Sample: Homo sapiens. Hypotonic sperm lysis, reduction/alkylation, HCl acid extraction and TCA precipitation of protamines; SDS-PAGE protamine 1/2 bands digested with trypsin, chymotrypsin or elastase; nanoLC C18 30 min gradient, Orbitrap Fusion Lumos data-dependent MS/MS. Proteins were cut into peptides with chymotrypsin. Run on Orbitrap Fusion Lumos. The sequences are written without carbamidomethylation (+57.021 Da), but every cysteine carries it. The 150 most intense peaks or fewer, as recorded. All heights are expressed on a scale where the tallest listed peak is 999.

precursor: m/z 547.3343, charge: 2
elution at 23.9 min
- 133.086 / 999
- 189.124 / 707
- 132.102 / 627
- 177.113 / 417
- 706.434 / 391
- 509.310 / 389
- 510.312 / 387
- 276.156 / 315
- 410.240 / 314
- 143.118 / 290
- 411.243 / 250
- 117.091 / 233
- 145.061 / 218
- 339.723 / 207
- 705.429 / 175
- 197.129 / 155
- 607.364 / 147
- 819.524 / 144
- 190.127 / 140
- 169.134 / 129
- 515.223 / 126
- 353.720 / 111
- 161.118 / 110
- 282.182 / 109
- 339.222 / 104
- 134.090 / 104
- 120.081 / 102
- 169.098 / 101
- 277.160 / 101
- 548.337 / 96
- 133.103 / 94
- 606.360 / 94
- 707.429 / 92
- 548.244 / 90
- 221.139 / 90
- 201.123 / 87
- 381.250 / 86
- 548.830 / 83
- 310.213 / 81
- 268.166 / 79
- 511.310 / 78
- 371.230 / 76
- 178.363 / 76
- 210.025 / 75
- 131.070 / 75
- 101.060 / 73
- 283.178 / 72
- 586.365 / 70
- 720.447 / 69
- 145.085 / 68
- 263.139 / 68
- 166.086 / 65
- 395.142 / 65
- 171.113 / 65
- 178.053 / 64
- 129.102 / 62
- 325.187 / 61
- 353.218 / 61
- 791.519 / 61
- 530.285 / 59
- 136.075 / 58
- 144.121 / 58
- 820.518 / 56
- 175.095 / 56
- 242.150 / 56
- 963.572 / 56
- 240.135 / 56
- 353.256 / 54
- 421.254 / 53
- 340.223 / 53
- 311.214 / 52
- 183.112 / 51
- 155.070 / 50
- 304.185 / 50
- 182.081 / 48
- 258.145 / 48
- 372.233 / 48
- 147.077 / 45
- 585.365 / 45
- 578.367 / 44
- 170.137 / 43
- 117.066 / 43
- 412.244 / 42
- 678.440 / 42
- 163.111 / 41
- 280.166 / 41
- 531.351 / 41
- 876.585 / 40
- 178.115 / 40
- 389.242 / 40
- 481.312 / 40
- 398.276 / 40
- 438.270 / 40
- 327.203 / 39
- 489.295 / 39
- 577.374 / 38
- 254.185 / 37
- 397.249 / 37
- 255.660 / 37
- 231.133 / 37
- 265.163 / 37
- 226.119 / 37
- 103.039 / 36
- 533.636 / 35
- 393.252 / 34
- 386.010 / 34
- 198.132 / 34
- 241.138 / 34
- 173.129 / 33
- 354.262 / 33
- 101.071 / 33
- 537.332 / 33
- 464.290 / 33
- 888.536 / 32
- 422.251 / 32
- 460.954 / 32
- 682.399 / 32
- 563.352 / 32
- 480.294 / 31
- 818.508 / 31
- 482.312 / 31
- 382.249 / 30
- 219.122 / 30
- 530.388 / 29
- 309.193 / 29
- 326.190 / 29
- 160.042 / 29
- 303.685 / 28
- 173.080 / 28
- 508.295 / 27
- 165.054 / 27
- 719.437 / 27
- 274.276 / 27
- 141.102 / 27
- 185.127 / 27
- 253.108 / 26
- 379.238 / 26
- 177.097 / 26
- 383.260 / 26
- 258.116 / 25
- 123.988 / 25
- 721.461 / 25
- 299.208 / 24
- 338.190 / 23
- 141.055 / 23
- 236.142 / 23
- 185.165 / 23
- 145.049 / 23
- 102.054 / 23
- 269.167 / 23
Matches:
* VPAIQPVLSGL	99%
Mods: none; Calculated mass: 1092.6543 Da; Explained intensity: 32%; Backbone bonds with an ion: 9 of 10; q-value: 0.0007; Measured neutral mass: 1092.654 Da; Order not shown by the fragments: V1-P2
Fragment matches:
101.071 Q immonium
132.102 y1
169.134 a2
170.137 a2+i
171.113 y2-H2O
189.124 y2
190.127 y2+i
197.129 b2
198.132 b2+i
258.145 y3-H2O
268.166 b3
269.167 b3+i
276.156 y3
277.160 y3+i
282.182 internal PAI
310.213 internal PVL
325.187 internal QPV
326.190 internal QPV+i
353.256 a4
371.230 y4-H2O
381.250 b4
389.242 y4
397.249 internal PVLS
410.240 internal PAIQ
438.270 internal IQPV
481.312 a5
509.310 b5
578.367 a6
585.365 y6
606.360 b6
705.429 b7
818.508 b8